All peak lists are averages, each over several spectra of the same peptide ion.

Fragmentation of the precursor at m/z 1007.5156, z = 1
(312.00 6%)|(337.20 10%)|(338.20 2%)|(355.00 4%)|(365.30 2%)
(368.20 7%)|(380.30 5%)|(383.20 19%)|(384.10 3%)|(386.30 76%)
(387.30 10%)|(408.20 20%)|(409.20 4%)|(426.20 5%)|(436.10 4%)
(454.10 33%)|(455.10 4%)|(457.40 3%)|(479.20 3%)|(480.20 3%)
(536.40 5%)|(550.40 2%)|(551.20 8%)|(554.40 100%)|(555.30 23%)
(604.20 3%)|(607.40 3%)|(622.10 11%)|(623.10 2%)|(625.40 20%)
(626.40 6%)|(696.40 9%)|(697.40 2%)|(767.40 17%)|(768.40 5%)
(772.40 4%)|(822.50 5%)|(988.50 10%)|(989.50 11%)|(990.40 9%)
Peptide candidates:
  Q(pyro)EAAAPAPAAK: near certain
Modified residues: cyclisation to pyroglutamate on Q1
Chemical formula: C44H70N12O15
Monoisotopic mass: 1006.5084 Da
Matched intensity: 75%
Bond coverage: 6 of 10
Protein match: Dihydrolipoyllysine-residue acetyltransferase component of pyruvate dehydrogenase complex (aceF, P06959)
Organism: Escherichia coli
Stretches of unproven order: Q1-E2, P8-K11
Ions assigned:
383.20: b4
384.10: b4 iso1
386.30: y4
387.30: y4 iso1
454.10: b5
455.10: b5 iso1
551.20: b6
554.40: y6
555.30: y6 iso1
622.10: b7
623.10: b7 iso1
625.40: y7
626.40: y7 iso1
696.40: y8
697.40: y8 iso1
767.40: y9
768.40: y9 iso1
989.50: precursor-H2O

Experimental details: The sample was obtained from Escherichia coli. Fragmentation technique: CID. Fragment masses are of low resolution, good to about 0.5 m/z.